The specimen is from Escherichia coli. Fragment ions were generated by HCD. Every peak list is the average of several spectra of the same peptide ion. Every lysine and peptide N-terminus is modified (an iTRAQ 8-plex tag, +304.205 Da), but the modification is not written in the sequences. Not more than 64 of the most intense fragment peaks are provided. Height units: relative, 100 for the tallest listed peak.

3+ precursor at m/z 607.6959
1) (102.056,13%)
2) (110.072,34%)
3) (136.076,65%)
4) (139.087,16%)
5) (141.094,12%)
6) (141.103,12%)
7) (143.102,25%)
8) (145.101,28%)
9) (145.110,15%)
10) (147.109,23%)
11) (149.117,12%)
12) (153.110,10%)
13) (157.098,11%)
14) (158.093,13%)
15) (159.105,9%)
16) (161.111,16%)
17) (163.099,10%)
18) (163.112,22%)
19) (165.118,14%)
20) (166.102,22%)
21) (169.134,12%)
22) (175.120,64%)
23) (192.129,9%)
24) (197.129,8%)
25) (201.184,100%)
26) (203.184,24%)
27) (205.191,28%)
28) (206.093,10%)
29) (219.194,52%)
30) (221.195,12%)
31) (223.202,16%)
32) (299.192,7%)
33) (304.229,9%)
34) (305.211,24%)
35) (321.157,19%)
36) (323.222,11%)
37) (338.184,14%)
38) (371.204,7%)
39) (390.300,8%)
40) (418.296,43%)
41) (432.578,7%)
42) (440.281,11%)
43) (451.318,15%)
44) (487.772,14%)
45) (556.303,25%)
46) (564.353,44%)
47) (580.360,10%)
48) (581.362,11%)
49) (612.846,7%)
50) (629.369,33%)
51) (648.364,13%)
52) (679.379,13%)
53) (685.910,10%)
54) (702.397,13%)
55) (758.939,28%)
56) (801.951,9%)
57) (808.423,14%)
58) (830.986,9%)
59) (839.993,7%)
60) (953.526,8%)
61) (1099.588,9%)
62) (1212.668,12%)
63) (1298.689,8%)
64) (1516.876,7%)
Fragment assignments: y1 at 175.120 | y2 at 338.184 | y4 at 564.353 | y5 at 679.379 | y6 at 808.423 | y8++ at 702.397 | b1 at 418.296 | b2 at 581.362 | b5++ at 629.369 | b6++ at 685.910 | y1-NH3 at 158.093 | y2-NH3 at 321.157 | a1 at 390.300 | imm(E) at 102.056 | imm(Y) at 136.076 | intact tag at 305.211
Call: LYKEDLIYR - 0.99
Backbone bonds with an ion: 8 of 8; Protein match: Valine--tRNA ligase (valS, P07118); Position in protein: 160-168; Residues whose order the peaks leave open: none